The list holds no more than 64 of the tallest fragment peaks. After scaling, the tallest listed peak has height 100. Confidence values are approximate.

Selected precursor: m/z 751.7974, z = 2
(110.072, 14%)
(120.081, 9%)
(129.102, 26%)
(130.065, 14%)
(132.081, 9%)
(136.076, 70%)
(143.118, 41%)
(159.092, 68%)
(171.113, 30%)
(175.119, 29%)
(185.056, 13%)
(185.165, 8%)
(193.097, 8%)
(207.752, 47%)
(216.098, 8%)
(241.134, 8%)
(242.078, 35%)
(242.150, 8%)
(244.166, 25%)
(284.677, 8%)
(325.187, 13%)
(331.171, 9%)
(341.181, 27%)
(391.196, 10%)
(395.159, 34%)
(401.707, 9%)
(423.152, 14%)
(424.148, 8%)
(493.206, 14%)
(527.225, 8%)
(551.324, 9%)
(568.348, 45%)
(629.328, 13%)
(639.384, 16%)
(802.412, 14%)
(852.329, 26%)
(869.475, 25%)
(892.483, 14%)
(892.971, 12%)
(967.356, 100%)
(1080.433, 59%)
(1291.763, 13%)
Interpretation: DSGYIDC[+57.0215]WDSER (90%)
Elemental formula: C62H87N17O25S
Calculated monoisotopic mass: 1501.5780 Da
Mass error: +1.5 ppm
Matched intensity: 47%
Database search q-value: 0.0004
Protein match: LIM and calponin homology domains-containing protein 1 (LIMCH1, Q9UPQ0)
Residues: 176-187
Protein's organism: Homo sapiens
Peak annotations: y7 967.356, imm(Y) 136.076, imm(W) 159.092, y8 1080.433, b3-H2O 242.078, a4 395.159, y1 175.119, y6 852.329, b4 423.152, b2-H2O 185.056, y3 391.196

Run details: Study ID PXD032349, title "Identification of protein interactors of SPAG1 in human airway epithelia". Sample species: Homo sapiens. Digest: trypsin. Acquired on Q Exactive HF with HCD.